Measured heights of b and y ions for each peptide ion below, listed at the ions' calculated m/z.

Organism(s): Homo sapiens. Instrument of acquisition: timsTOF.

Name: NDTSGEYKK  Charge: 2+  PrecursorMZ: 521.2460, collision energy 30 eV
275.208 (867) (y2)
624.335 (808) (y5)
711.367 (676) (y6)
812.415 (999) (y7)
927.442 (132) (y8)

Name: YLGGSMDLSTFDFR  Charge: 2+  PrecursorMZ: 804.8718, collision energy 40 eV
277.155 (963) (b2)
322.187 (491) (y2)
334.176 (999) (b3)
391.198 (248) (b4)
437.214 (396) (y3)
584.283 (331) (y4)
609.270 (378) (b6)
685.330 (301) (y5)
724.297 (597) (b7)
772.362 (396) (y6)
885.446 (751) (y7)
1000.473 (260) (y8)
1131.514 (390) (y9)
1218.546 (656) (y10)
1275.567 (53) (y11)
1332.589 (479) (y12)

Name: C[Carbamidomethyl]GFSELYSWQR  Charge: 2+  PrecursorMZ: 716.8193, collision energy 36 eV
218.059 (461) (b2)
303.178 (517) (y2)
365.128 (487) (b3)
452.160 (558) (b4)
489.257 (502) (y3)
576.289 (999) (y4)
581.202 (167) (b5)
694.286 (269) (b6)
739.352 (943) (y5)
852.436 (238) (y6)
981.479 (147) (y7)
1068.511 (380) (y8)
1215.579 (243) (y9)
1272.601 (96) (y10)

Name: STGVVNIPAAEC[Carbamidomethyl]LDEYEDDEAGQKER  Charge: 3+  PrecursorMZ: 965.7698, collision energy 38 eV
345.177 (534) (b4)
409.212 (402) (y7++)
444.245 (490) (b5)
524.239 (295) (y9++)
558.288 (465) (b6)
617.337 (302) (y5)
671.372 (999) (b7)
688.374 (327) (y6)
993.405 (609) (y16++)
1028.924 (320) (y17++)
1112.969 (899) (y19++)
1169.511 (220) (y20++)
1226.532 (57) (y21++)
1276.066 (565) (y22++)
1354.111 (478) (y24++)

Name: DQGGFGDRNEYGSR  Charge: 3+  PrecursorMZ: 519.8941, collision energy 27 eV
244.093 (40) (b2)
262.151 (107) (y2)
301.114 (49) (b3)
319.172 (83) (y3)
358.136 (92) (b4)
441.215 (127) (y7++)
482.236 (58) (y4)
498.728 (37) (y8++)
527.239 (442) (y9++)
600.773 (171) (y10++)
629.284 (318) (y11++)
657.795 (999) (y12++)
721.824 (87) (y13++)
725.321 (38) (y6)
833.354 (67) (b8)
1053.471 (85) (y9)
1076.439 (10) (b10)